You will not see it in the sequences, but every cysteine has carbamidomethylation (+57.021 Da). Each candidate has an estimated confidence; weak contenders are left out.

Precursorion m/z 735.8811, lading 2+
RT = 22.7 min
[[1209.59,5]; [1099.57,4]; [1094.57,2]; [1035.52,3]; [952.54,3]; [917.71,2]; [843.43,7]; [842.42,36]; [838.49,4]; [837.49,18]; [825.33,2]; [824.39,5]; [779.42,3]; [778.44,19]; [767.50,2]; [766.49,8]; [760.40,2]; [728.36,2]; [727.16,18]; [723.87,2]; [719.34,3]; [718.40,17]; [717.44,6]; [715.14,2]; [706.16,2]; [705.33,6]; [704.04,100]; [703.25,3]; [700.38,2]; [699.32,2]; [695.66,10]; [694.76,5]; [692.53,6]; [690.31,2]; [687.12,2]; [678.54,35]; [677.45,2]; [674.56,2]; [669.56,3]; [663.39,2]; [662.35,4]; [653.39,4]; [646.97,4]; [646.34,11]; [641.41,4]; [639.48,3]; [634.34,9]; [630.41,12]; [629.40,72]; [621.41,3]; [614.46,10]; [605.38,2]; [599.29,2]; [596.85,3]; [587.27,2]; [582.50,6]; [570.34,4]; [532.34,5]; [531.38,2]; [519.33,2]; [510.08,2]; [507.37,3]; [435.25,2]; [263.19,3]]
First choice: DKKM[Oxidation]DAHPPRLF (0.99)
Mods: oxidation on M4
Formula: C65H103N19O18S
Mass error: +1.9 ppm
Share of listed intensity explained: 50%
Bond coverage: 9 of 11
Observed mass: 1469.748 Da
Order not shown by the fragments: R10-F12
Peak assignments: {"y3+": 435.25, "y4+": 532.34, "y5+": 629.40, "y6+": 766.49, "y7+": 837.49, "y8+": 952.54, "y9+": 1099.57, "y10++": 614.46, "y11++": 678.54, "b4+": 519.33, "b5+": 634.34, "b6+": 705.33, "b7+": 842.42, "y10-H2O+": 1209.59, "b7-H2O+": 824.39, "p-H2O++": 727.16, "y5+ isotope": 630.41, "b6+ isotope": 706.16, "y6+ isotope": 767.50, "y7+ isotope": 838.49, "b7+ isotope": 843.43}

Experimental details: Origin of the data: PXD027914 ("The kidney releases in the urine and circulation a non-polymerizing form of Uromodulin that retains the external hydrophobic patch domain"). Sample organism: Homo sapiens. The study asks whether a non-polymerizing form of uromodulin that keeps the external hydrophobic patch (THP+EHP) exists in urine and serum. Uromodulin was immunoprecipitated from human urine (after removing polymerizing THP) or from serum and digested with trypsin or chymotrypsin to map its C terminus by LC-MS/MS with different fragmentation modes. Conditions of this sample: method: Orbitrap Fusion Lumos, chymotrypsin digest, CID. The peptides come from proteins digested with chymotrypsin. Fragmentation was done with CID. The fragment scans are low resolution (about ±0.5 m/z).